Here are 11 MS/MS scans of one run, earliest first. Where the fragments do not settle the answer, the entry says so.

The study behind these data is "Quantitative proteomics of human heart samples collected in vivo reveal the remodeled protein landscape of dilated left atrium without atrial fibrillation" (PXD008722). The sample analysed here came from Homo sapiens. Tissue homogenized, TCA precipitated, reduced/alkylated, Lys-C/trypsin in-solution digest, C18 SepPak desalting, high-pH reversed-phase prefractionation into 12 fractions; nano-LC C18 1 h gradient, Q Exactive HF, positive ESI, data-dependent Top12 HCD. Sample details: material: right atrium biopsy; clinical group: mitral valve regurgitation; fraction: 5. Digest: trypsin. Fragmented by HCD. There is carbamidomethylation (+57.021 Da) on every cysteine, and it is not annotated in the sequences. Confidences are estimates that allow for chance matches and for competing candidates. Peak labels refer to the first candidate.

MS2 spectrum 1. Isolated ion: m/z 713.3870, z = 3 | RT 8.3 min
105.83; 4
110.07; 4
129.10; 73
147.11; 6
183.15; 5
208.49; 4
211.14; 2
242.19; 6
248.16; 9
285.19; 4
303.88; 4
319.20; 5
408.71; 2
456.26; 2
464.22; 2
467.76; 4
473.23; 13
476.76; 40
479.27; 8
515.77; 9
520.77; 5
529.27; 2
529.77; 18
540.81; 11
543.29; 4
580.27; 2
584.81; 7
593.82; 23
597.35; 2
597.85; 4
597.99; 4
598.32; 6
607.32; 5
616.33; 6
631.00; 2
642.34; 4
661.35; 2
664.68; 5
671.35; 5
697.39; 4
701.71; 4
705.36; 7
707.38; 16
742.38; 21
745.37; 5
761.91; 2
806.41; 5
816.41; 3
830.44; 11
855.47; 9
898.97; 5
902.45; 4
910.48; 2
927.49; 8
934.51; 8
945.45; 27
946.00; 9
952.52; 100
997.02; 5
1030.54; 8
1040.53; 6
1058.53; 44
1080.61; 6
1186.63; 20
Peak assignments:
147.11,y1
248.16,y2
319.20,y3
456.26,y4
543.29,y5
671.35,y6
742.38,y7
855.47,y8
952.52,y9
476.76,y9^2
1080.61,y10
540.81,y10^2
597.35,y11^2
697.39,y13^2
761.91,y14^2
830.44,y15^2
898.97,y16^2
927.49,y17^2
285.19,b2
479.27,b4
616.33,b5
745.37,b6
816.41,b7
408.71,b7^2
945.45,b8
473.23,b8^2
1058.53,b9
529.77,b9^2
1186.63,b10
593.82,b10^2
642.34,b11^2
910.48,b16^2
946.00,b17^2
129.10,y1-18
934.51,y9-18
467.76,y9-18^2
997.02,y18-17^2
598.32,b5-18
464.22,b8-18^2
1040.53,b9-18
520.77,b9-18^2
584.81,b10-18^2
1030.54,a9
707.38,p-18^3
183.15,int PL-28
211.14,int PL
242.19,int IK
110.07,imm(H)
Candidates:
1) KK(fo)GHHEAEIKPLAQSHATK, probability 55%
2) KK(fo)GHHEAELKPLAQSHATK, probability 25%
3) K(fo)KGHHEAEIKPLAQSHATK, probability 5%

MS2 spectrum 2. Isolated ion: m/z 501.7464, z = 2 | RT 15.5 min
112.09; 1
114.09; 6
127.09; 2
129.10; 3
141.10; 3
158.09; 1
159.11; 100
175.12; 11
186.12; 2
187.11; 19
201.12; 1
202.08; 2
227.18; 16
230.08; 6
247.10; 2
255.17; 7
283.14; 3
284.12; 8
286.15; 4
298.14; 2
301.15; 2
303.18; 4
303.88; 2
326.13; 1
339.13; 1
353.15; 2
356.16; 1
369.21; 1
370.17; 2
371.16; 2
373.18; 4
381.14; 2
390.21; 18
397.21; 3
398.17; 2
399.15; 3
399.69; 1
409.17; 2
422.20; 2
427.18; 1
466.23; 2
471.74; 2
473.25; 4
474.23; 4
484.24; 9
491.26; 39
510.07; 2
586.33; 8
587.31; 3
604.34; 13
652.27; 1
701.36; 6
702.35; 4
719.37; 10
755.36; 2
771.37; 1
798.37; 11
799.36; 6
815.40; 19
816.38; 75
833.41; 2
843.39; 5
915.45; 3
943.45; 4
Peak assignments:
175.12,y1
303.18,y2
390.21,y3
491.26,y4
604.34,y5
719.37,y6
816.38,y7
915.45,y8
187.11,b2
284.12,b3
399.15,b4
158.09,y1-17
286.15,y2-17
373.18,y3-17
473.25,y4-18
474.23,y4-17
586.33,y5-18
587.31,y5-17
701.36,y6-18
702.35,y6-17
798.37,y7-18
799.36,y7-17
399.69,y7-18^2
381.14,b4-18
159.11,a2
371.16,a4
326.13,int N(-nh3)DL
427.18,int N(-nh3)DLT
112.09,imm(R-17)
Candidates:
1) SVN(-nh3)DLTSQR, probability 75%

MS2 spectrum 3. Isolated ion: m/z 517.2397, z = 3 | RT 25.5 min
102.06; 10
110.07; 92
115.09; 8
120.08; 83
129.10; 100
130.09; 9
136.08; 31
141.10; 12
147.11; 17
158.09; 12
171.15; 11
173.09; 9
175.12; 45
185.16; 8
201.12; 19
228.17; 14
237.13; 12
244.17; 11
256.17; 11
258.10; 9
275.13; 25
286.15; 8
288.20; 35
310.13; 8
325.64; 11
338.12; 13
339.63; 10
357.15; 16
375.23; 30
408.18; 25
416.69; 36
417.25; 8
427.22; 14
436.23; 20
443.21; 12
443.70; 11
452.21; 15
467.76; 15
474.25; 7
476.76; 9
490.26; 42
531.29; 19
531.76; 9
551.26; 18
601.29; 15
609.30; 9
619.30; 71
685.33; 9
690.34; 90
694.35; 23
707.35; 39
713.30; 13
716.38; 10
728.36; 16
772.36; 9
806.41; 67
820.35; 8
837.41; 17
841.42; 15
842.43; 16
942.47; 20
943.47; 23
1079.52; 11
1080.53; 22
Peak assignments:
175.12,y1
288.20,y2
375.23,y3
490.26,y4
619.30,y5
690.34,y6
837.41,y7
713.30,b5
357.15,b5^2
158.09,y1-17
601.29,y5-18
102.06,imm(E)
110.07,imm(H)
120.08,imm(F)
Candidates:
1) HKW(diox)NDFAEDSLR, probability 80%

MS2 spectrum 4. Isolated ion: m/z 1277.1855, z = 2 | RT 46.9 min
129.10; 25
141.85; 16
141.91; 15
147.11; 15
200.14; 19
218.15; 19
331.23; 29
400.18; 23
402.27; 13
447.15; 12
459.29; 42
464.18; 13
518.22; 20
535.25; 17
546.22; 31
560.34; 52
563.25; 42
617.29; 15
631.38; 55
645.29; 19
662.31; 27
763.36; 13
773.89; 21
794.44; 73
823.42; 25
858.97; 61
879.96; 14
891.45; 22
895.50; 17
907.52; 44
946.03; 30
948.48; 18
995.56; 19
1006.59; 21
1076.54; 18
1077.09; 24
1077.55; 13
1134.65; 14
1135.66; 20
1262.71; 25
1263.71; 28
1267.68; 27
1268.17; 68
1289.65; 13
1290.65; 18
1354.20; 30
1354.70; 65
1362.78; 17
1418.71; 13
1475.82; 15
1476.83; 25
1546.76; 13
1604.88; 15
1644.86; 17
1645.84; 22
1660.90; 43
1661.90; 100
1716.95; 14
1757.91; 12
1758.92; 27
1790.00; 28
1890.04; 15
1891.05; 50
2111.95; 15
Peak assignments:
147.11,y1
218.15,y2
331.23,y3
402.27,y4
459.29,y5
560.34,y6
631.38,y7
794.44,y8
907.52,y9
1006.59,y10
1134.65,y11
1263.71,y12
1362.78,y13
1476.83,y14
1604.88,y15
1661.90,y16
1790.00,y17
895.50,y17^2
1891.05,y18
946.03,y18^2
995.56,y19^2
1077.09,y20^2
400.18,b4
563.25,b5
662.31,b6
763.36,b7
891.45,b8
948.48,b9
1076.54,b10
1289.65,b12
1418.71,b13
1546.76,b14
773.89,b14^2
1645.84,b15
823.42,b15^2
1758.92,b16
879.96,b16^2
200.14,y2-18
1644.86,y16-17
546.22,b5-17
645.29,b6-17
129.10,a2
535.25,a5
1267.68,p-18^2
1268.17,p-17^2
464.18,int GNEY
1135.66,y11 M+1
1290.65,b12 M+1
Candidates:
1) VGNEYVTKGQNVQ(deam)QVIYATGALAK selected as M+1, probability 75%
2) VGNEYVTKGQN(deam)VQQVIYATGALAK selected as M+1, probability 10%

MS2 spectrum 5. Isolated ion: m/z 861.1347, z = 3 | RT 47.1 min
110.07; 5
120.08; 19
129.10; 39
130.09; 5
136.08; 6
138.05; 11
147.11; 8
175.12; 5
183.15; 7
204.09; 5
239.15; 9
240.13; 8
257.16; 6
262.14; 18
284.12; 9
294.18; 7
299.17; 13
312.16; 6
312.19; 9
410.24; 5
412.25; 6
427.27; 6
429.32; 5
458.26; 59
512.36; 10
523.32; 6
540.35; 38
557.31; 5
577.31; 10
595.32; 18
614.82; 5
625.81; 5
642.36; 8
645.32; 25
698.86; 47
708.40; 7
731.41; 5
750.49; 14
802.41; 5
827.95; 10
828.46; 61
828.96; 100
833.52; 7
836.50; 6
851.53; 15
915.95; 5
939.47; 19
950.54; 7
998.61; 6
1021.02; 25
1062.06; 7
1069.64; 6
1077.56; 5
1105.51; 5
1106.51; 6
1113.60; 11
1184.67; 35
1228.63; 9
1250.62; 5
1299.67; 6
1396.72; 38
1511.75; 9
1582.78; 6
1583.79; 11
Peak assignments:
147.11,y1
262.14,y2
458.26,y4
595.32,y5
708.40,y6
836.50,y7
950.54,y8
1113.60,y9
557.31,y9^2
1228.63,y10
614.82,y10^2
1299.67,y11
1396.72,y12
698.86,y12^2
1511.75,y13
1582.78,y14
915.95,y16^2
1021.02,y18^2
1077.56,y19^2
257.16,b2
427.27,b4
540.35,b5
750.49,b7
851.53,b8
998.61,b9
1069.64,b10
1184.67,b11
1062.06,b19^2
129.10,y1-18
130.09,y1-17
577.31,y5-18
239.15,b2-18
240.13,b2-17
120.08,b2-18^2
410.24,b4-17
523.32,b5-17
833.52,b8-18
512.36,a5
284.12,int ADP
294.18,int PLT-18
299.17,int QGL
312.16,int PVD
312.19,int PLT
412.25,int QGLL
645.32,int PLTFAD
110.07,imm(H)
136.08,imm(Y)
1583.79,y14 M+1
Candidates:
1) KQGLLPLTFADPADYNKIHPVDK selected as M+1, probability 99%

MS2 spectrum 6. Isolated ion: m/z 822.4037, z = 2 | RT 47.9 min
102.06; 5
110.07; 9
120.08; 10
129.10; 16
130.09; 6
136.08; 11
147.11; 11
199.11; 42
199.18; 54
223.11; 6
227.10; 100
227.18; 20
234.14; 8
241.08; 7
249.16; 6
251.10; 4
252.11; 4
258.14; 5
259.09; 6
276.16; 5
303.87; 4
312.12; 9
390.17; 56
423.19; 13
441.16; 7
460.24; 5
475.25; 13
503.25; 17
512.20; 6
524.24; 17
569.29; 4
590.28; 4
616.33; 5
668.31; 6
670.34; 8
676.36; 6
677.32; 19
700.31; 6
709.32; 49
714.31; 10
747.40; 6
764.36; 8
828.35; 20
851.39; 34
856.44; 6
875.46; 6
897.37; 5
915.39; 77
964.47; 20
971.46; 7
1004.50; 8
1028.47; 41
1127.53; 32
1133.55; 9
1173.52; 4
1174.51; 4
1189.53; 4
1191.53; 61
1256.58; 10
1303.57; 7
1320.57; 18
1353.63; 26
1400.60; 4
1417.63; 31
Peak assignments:
147.11,y1
276.16,y2
423.19,y3
524.24,y4
714.31,y5
828.35,y6
915.39,y7
1028.47,y8
1191.53,y9
1320.57,y10
1417.63,y11
709.32,y11^2
227.18,b2
616.33,b5
129.10,y1-18
130.09,y1-17
258.14,y2-18
460.24,y4-64
764.36,y6-64
851.39,y7-64
897.37,y7-18
964.47,y8-64
1127.53,y9-64
1173.52,y9-18
1174.51,y9-17
1256.58,y10-64
1353.63,y11-64
1400.60,y11-17
677.32,y11-64^2
700.31,y11-18^2
199.18,a2
199.11,int PE-28
227.10,int PE
390.17,int PEY
503.25,int LPEY
590.28,int PEYLS
102.06,imm(E)
136.08,imm(Y)
Candidates:
1) ILPEYLSNW(kyn)TM(ox)EK, probability 90%

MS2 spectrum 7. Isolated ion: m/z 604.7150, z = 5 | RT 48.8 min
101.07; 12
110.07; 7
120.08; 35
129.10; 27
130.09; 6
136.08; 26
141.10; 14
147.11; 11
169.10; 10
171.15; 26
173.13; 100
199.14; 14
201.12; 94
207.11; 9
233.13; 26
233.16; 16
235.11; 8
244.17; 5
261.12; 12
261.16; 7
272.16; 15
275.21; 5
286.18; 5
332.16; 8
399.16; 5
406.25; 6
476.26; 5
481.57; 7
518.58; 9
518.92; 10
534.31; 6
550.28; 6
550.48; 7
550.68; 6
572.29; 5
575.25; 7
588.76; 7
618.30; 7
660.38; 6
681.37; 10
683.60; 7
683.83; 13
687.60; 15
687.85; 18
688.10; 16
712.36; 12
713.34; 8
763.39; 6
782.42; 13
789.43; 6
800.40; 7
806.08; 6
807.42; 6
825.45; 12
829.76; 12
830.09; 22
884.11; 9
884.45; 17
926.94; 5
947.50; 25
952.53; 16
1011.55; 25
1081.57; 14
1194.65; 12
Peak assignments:
147.11,y1
275.21,y2
406.25,y3
534.31,y4
681.37,y5
782.42,y6
952.53,y8
1081.57,y9
1194.65,y10
763.39,y19^3
806.08,y20^3
829.76,y21^3
884.11,y22^3
550.28,y23^5
201.12,b2
272.16,b3
129.10,y1-18
130.09,y1-17
173.13,a2
244.17,a3
141.10,int AP-28
169.10,int AP
207.11,int YA-28
233.13,int PY-28
235.11,int YA
261.12,int PY
332.16,int APY
575.25,int PYAQD
101.07,imm(Q)
110.07,imm(H)
120.08,imm(F)
136.08,imm(Y)
550.48,y23^5 M+1
550.68,y23^5 M+2
830.09,y21^3 M+1
884.45,y22^3 M+1
Candidates:
1) SLAPYAQDTQEKLNHQLEGLTFQMKK selected as M+1, probability 98%

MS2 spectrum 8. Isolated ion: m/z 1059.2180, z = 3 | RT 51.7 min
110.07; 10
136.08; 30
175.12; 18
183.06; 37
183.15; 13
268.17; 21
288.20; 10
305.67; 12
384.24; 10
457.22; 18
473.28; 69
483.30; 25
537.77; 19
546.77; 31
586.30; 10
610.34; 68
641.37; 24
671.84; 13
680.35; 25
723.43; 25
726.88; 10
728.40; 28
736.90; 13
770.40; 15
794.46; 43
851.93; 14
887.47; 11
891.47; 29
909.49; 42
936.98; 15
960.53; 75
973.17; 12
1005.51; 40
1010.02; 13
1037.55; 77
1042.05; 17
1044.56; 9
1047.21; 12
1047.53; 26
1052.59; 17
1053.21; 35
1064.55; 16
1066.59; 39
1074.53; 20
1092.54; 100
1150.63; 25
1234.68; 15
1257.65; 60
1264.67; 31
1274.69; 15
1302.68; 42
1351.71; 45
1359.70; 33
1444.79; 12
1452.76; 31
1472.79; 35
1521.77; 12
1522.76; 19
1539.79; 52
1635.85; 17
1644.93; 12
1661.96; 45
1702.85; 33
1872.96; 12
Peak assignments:
175.12,y1
288.20,y2
473.28,y4
610.34,y5
305.67,y5^2
723.43,y6
794.46,y7
909.49,y8
1037.55,y9
1150.63,y10
1264.67,y11
1351.71,y12
1452.76,y13
726.88,y13^2
1539.79,y14
770.40,y14^2
1702.85,y15
851.93,y15^2
1872.96,y17
936.98,y17^2
1042.05,y19^2
384.24,b3
483.30,b4
641.37,b6
728.40,b7
891.47,b8
1005.51,b9
1092.54,b10
546.77,b10^2
1302.68,b12
1359.70,b13
680.35,b13^2
1472.79,b14
736.90,b14^2
1635.85,b15
1521.77,y14-18
1522.76,y14-17
1074.53,b10-18
537.77,b10-18^2
586.30,b11-18^2
671.84,b13-17^2
1064.55,a10
1274.69,a12
1444.79,a14
1053.21,p-17^3
268.17,int PIG
110.07,imm(H)
136.08,imm(Y)
Candidates:
1) RQVVSASYNSPIGLYSTSNIQDALHGQLR selected as M+1, probability 99%

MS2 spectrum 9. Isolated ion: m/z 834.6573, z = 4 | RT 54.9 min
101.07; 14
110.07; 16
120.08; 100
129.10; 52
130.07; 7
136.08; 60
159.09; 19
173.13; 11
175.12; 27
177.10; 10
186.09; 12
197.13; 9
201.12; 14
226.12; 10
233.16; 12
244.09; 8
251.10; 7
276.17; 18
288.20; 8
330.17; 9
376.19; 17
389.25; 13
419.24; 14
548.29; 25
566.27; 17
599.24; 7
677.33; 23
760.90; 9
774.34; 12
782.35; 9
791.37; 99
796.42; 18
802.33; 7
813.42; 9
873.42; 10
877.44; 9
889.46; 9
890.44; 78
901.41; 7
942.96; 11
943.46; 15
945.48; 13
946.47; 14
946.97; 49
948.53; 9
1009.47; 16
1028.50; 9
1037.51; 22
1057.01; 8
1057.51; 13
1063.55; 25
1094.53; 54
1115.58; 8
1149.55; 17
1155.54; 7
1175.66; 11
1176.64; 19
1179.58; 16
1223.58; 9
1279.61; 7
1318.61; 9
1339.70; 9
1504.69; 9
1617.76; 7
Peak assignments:
175.12,y1
288.20,y2
419.24,y3
548.29,y4
677.33,y5
791.37,y6
890.44,y7
1037.51,y8
1094.53,y9
1279.61,y11
276.17,b2
389.25,b3
760.90,b12^2
796.42,b13^2
889.46,b14^2
946.97,b15^2
1028.50,b16^2
1057.01,b17^2
1149.55,b19^2
330.17,y5-18^2
774.34,y6-17
873.42,y7-17
186.09,int GQ
244.09,int NE
599.24,int PEAWD
101.07,imm(Q)
120.08,imm(F)
136.08,imm(Y)
159.09,imm(W)
1057.51,b17^2 M+1
Candidates:
1) FKLWYTLDRAPEAWDYGQGFVNEEMIR selected as M+1, probability 99%

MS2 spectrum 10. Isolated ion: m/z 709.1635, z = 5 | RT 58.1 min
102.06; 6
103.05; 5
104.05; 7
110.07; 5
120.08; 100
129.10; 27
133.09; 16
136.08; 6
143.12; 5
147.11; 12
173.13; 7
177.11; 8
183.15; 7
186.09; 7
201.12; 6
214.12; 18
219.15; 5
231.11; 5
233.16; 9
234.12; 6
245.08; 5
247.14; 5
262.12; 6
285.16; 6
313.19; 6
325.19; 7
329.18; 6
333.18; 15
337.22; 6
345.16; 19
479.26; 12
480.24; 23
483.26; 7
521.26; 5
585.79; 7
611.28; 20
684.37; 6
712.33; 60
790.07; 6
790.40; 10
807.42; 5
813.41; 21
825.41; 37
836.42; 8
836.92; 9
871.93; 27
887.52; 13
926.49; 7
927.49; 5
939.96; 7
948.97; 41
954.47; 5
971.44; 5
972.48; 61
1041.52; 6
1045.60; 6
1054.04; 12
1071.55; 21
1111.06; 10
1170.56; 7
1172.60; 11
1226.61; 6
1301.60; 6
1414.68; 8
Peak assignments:
147.11,y1
333.18,y3
480.24,y4
611.28,y5
712.33,y6
825.41,y7
972.48,y8
1071.55,y9
1172.60,y10
214.12,b2
313.19,b3
684.37,b6
813.41,b7
926.49,b8
1041.52,b9
521.26,b9^2
1170.56,b10
585.79,b10^2
1301.60,b11
1414.68,b12
836.42,b14^2
871.93,b15^2
948.97,b17^2
1054.04,b19^2
1111.06,b20^2
790.07,b21^3
129.10,y1-18
954.47,y8-18
939.96,b17-18^2
1226.61,b22-17^2
173.13,int TV-28
201.12,int TV
219.15,int VF-28
234.12,int NF-28
245.08,int DE
247.14,int VF
262.12,int NF
325.19,int PIN
329.18,int KEA
479.26,int PGPIN
102.06,imm(E)
104.05,imm(M)
120.08,imm(F)
790.40,b21^3 M+1
836.92,b14^2 M+1
Candidates:
1) VNVKNEEIDEMIKEAPGPINFTVFLTMFGEK selected as M+2, probability 99%

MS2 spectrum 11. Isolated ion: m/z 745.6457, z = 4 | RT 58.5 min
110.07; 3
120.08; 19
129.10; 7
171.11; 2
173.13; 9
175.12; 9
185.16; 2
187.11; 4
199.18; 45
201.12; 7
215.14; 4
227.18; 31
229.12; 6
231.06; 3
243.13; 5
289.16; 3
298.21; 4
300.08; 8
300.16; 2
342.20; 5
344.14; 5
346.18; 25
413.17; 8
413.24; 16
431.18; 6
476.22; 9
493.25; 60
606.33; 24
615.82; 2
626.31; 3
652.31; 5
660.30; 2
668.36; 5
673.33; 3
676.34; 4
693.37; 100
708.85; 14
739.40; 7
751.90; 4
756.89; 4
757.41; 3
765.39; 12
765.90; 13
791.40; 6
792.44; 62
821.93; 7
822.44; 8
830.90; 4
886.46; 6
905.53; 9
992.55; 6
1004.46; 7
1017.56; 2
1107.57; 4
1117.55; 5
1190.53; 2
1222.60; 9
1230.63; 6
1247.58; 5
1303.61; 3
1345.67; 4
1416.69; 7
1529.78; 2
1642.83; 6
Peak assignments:
175.12,y1
289.16,y2
346.18,y3
493.25,y4
606.33,y5
693.37,y6
792.44,y7
905.53,y8
992.55,y9
1107.57,y10
1222.60,y11
227.18,b2
298.21,b3
413.24,b4
668.36,b7
739.40,b8
886.46,b9
1416.69,b14
708.85,b14^2
1529.78,b15
765.39,b15^2
821.93,b16^2
476.22,y4-17
676.34,y6-17
199.18,a2
173.13,int SL-28
187.11,int VS
201.12,int SL
229.12,int DL
231.06,int DD
300.16,int LAD
342.20,int DLL
344.14,int LDD
431.18,int LDDS
120.08,imm(F)
765.90,b15^2 M+1
Candidates:
1) LLADPTGAFGKETDLLLDDSLVSIFGNR selected as M+2, probability 99%